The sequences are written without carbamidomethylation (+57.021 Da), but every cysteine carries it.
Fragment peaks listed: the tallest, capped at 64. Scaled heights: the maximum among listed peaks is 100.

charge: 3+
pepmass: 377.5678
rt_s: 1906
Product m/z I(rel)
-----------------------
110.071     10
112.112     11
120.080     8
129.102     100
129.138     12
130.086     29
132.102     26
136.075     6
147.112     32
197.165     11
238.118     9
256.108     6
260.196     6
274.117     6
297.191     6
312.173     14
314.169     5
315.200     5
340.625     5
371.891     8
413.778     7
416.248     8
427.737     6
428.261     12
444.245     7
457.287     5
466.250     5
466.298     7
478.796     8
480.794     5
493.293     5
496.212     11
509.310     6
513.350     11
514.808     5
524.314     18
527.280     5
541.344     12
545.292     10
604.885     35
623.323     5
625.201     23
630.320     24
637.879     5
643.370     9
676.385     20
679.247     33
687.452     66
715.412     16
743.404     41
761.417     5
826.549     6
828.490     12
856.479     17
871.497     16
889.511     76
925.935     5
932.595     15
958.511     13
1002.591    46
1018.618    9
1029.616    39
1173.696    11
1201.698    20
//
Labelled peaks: 129.102 is y1-H2O, 130.086 is y1-NH3, 147.112 is y1, 260.196 is y2, 371.891 is prec-NH3+++, 416.248 is a4, 427.737 is b8-NH3++, 428.261 is int(SRIA), 444.245 is b4, 687.452 is y6, 871.497 is b8, 889.511 is y8, 1002.591 is y9
Peptide matches:
- KLSDSRIALK, probability 99%
Modifications: none; Molecular formula: C49H91N15O15; Calculated mass: 1129.6819 Da; Precursor mass error: -0.3 ppm; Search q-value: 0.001; Neutral mass: 1129.682 Da; Order taken from the database: S3-D4, S5-A8

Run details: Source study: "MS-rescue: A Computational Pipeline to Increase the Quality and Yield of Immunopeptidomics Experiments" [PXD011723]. Species sampled: Homo sapiens. Recorded for this sample: strain: Jurkat; material: cells; health: T-cell acute lymphoblastic leukemia; treatment: lysis with Triton X-100; dose: 0.113% (w/v); detergent concentration: high relative to critical micelle concentration; extract: HLA class I immunoprecipitation (W6/32); fraction: pooled odd fractions. Data were acquired on peptides that had not been treated with a protease. Recorded on Orbitrap Fusion Lumos.